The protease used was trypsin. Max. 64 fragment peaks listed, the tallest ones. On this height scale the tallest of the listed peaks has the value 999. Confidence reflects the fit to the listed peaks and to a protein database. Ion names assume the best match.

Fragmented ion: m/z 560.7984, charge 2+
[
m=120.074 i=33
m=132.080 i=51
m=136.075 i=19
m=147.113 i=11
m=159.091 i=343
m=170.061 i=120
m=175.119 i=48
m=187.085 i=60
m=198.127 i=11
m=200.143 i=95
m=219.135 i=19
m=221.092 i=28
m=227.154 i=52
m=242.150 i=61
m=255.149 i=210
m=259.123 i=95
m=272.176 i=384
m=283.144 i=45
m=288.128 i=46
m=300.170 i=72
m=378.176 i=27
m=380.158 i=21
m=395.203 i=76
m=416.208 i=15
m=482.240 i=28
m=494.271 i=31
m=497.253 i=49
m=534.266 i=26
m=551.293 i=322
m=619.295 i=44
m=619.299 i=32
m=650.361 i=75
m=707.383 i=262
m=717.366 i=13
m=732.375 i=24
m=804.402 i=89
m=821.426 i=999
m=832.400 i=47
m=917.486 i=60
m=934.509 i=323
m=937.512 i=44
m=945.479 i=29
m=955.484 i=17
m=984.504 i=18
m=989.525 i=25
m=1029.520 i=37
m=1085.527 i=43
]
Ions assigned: 821.426 = y8, 272.176 = a2, 159.091 = W immonium, 934.509 = y9, 551.293 = y5, 707.383 = y7, 804.402 = y8-17, 395.203 = y3, 650.361 = y6, 300.170 = b2, 917.486 = y9-17, 175.119 = y1, 494.271 = y4, 221.092 = int. GY, 378.176 = y3-17, 534.266 = y5-17, 136.075 = Y immonium
Putative IDs:
1) WLNGVGVGYR [99%]
Molecular formula: C52H77N15O13; Theoretical neutral mass: 1119.5825 Da; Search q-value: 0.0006; Observed mass: 1119.582 Da; Residues the ladder does not order: G8-Y9